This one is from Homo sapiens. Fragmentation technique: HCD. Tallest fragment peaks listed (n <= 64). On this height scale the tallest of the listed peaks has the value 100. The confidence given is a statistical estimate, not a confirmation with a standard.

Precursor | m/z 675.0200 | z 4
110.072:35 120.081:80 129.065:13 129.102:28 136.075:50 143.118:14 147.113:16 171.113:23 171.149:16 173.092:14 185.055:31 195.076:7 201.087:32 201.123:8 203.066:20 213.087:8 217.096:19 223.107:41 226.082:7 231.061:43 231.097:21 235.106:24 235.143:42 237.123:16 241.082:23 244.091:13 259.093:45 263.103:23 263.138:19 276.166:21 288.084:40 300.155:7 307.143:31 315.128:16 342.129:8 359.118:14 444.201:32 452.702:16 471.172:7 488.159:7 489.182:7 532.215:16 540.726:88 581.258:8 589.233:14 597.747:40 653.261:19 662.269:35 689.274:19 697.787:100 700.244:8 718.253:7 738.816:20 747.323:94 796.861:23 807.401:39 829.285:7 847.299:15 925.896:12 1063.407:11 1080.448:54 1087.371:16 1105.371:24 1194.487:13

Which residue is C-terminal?
It is lysine (K).

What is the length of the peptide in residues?
Peptide length = 23 residues.

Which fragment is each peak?
y1 +K 147.11, y2 +C(cam) 307.14, y3 +H 444.20, y4 +H 581.26, y8 1080.45, y8++ 540.73, y9 +N 1194.49, y9++ 597.75, y10++ +E 662.27, y11++ +A 697.79, y12++ +V 747.32, y13++ +V 796.86, y15++ +EE 925.90, b2 +DD 231.06, b3 +G 288.08, b4 +A 359.12, b5 +E 488.16, b7 +ET 718.25, b8 +E 847.30, b10 +EE 1105.37, y1-H2O 129.10, y8-NH3 1063.41, y8-NH3++ 532.22, y9-NH3++ 589.23, y10-H2O++ 653.26, y11-NH3++ 689.27, y12-NH3++ 738.82, b7-H2O 700.24, b8-H2O 829.29, b10-H2O 1087.37, a2 203.07, internal GA 129.07, internal VA-CO 143.12, internal VA 171.11, internal AE-CO 173.09, internal AE 201.09, internal ET-H2O 213.09, internal EN-H2O 226.08, internal ET 231.10, internal EE-H2O 241.08, internal EN 244.09, internal EE 259.09, internal VAE 300.16, internal AEN 315.13, internal EETE 489.18, immonium H 110.07

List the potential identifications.
- DDGAEETEEEVVAENPC(cam)QNHHC(cam)K	probable

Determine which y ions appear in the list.
y1, y2, y3, y4, y8, y9, y10, y11, y12, y13 and y15.